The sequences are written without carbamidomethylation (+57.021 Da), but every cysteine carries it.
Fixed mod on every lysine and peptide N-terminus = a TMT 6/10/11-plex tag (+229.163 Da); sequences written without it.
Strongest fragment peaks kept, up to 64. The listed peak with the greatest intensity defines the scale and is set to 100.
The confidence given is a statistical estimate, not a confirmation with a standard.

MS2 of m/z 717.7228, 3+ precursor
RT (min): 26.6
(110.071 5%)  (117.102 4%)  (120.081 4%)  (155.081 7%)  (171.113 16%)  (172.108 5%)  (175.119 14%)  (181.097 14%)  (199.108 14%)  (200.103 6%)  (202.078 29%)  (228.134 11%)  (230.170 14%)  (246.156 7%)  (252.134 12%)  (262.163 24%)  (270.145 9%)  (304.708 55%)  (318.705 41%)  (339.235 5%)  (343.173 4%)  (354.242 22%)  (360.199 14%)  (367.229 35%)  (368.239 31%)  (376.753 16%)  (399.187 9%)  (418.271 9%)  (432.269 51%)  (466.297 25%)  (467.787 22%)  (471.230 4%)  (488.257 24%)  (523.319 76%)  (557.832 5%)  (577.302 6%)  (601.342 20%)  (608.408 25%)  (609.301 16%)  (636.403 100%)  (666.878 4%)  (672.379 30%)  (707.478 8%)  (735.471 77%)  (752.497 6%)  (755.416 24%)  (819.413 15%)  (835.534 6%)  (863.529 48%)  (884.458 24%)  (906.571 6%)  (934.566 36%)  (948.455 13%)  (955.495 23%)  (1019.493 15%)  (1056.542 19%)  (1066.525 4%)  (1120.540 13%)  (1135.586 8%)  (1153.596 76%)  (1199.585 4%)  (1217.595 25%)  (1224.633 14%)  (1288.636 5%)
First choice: HVGIVQAPTAEM[Oxidation]ALQNAR, probability 0.99
Mods: oxidation on M12; Calculated mass: 2150.1469 Da; Bonds covered: 17 of 17; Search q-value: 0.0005; Order taken from the database: none
Ion assignments:
Imm-H: 110.071
int. GI: 171.113
int. QA-CO: 172.108
y1+: 175.119
int. PT-H2O: 181.097
int. PT: 199.108
int. QA: 200.103
int. VQ: 228.134
cleaved tag: 230.170
y2+: 246.156
int. APT-H2O: 252.134
b3++: 262.163
int. APT: 270.145
b4++: 318.705
a1+: 339.235
y3-NH3+: 343.173
y3+: 360.199
b1+: 367.229
b5++: 368.239
int. PTAE: 399.187
b6++: 432.269
b2+: 466.297
b7++: 467.787
y4-NH3+: 471.230
y4+: 488.257
b3+: 523.319
b9-H2O++: 557.832
y11-CH4SO++: 577.302
y5+: 601.342
a4+: 608.408
y11++: 609.301
b4+: 636.403
b11++: 666.878
y6+: 672.379
a5+: 707.478
b5+: 735.471
y7-CH4SO+: 755.416
y7+: 819.413
a6+: 835.534
b6+: 863.529
y17-NH3++: 884.458
a7+: 906.571
b7+: 934.566
y8+: 948.455
y9-CH4SO+: 955.495
y9+: 1019.493
y10-CH4SO+: 1056.542
y10+: 1120.540
y11-CH4SO+: 1153.596
y11-H2O+: 1199.585
y11+: 1217.595
y12-CH4SO+: 1224.633
y12+: 1288.636

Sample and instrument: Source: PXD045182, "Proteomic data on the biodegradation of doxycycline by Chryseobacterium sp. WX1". The sample material stems from Chryseobacterium sp. P567. The sample: strain: WX1; material: cells; time: 24 h; medium: doxycycline degradation medium. The peptides come from proteins digested with trypsin. Instrument used: Orbitrap Exploris 480. Fragmentation used: HCD.